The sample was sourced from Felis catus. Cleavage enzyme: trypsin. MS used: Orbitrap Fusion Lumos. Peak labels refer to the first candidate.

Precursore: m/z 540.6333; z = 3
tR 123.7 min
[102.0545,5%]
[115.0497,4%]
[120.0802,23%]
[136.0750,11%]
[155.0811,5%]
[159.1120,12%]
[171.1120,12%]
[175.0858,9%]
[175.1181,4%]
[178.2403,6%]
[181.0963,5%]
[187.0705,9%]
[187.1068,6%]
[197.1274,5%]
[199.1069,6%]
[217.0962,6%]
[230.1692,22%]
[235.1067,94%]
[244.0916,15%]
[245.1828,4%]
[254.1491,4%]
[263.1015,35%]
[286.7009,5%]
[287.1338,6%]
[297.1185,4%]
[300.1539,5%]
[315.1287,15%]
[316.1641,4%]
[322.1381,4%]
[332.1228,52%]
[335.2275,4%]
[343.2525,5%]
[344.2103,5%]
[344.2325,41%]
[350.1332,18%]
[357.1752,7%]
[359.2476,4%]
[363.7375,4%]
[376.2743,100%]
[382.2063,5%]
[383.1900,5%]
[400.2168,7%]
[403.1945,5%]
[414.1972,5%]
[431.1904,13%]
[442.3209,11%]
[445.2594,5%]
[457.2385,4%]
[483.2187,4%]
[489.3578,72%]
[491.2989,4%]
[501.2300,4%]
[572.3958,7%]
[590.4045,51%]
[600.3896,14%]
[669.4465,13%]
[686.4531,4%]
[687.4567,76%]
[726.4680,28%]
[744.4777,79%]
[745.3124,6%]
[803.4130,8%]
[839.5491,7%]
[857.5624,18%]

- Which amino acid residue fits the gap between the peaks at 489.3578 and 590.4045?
  The match is threonine (T): gap 101.0467, residue mass 101.0477.

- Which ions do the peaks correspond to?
  376.27 is y1, 489.36 is y2, 245.18 is y2^2, 590.40 is y3, 687.46 is y4, 344.23 is y4^2, 744.48 is y5, 857.56 is y6, 263.10 is b2, 350.13 is b3, 359.25 is y1-NH3, 572.40 is y3-H2O, 286.70 is y3-H2O^2, 669.45 is y4-H2O, 335.23 is y4-H2O^2, 726.47 is y5-H2O, 363.74 is y5-H2O^2, 839.55 is y6-H2O, 332.12 is b3-H2O, 431.19 is b4-H2O, 745.31 is b8-H2O, 235.11 is a2, 322.14 is a3, 115.05 is internal GG, 155.08 is internal GP, 159.11 is internal SV-CO, 171.11 is internal VA, 181.10 is internal PT-H2O, 187.07 is internal GE, 187.11 is internal SV, 199.11 is internal PT, 244.09 is internal GGE, 300.15 is internal GEL, 315.13 is internal AGGE, 357.18 is internal GGEL, 102.05 is immonium E, 120.08 is immonium F, 230.17 is tag ion

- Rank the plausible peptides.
  #1 DFSVAGGELGPTLK[+229.1629] (99%)

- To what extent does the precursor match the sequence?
  By calculation the m/z is 540.6329, which means an error of +0.7 ppm.

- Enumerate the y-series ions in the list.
  y1, y2, y3, y4, y5 and y6.